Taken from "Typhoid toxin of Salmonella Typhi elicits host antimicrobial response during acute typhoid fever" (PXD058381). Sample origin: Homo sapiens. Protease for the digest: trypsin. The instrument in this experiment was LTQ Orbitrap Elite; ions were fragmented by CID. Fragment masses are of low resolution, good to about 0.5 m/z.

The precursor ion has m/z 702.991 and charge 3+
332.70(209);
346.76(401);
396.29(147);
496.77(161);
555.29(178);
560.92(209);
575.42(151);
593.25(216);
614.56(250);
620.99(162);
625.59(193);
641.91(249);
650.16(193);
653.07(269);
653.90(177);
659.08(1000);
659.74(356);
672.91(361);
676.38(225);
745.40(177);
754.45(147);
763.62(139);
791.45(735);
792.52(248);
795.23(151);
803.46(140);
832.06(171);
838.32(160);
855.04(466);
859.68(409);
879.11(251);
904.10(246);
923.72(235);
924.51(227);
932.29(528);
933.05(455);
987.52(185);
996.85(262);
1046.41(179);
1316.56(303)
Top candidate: [+27.9949]-RPC[+57.0215]LHVPAC[+57.0215]KDPEEEEL (very weak)
Precursor neutral mass: 2105.951 Da
Annotated peaks: 346.76 [b(5) 2+]; 396.29 [b(6) 2+]; 555.29 [b(4)]; 641.91 [y(16) 3+]; 659.08 [y(11) 2+]; 659.74 [b(16) 3+]; 672.91 [b(11)-H2O 2+]; 745.40 [y(6)]; 791.45 [b(6)]; 792.52 [b(6) iso1]; 795.23 [b(13) 2+]; 859.68 [b(14) 2+]; 923.72 [b(15) 2+]; 1316.56 [y(11)]